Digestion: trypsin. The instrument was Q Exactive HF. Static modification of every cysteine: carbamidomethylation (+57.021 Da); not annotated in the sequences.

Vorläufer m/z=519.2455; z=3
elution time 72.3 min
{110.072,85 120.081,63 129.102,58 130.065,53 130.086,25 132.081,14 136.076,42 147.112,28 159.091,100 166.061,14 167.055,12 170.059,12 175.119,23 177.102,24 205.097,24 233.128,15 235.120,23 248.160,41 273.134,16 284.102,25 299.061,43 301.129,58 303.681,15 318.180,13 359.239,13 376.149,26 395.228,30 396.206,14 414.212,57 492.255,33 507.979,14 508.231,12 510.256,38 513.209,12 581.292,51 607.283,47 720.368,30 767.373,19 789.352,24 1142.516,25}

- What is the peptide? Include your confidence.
    LYHPYDWADFTK	0.99

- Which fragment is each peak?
  159.09 imm. W | 110.07 imm. H | 120.08 imm. F | 301.13 int(YH) | 129.10 y_1-18 | 414.21 b_3 | 581.29 y_5 | 136.08 imm. Y | 248.16 y_2 | 510.26 y_4 | 395.23 y_3 | 147.11 y_1 | 376.15 int(PYD) | 130.09 y_1-17 | 1142.52 y_9 | 789.35 b_6 | 235.12 int(HP) | 767.37 y_6 | 273.13 int(YH-28) | 396.21 b_3-18 | 513.21 int(HPYD)

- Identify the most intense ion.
  The annotation at m/z 159.091 is imm. W, which stands for the immonium ion of tryptophan.

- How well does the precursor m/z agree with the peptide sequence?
  By calculation the m/z is 519.2454, which means an error of +0.2 ppm.

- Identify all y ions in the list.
  y1, y2, y3, y4, y5, y6 and y9.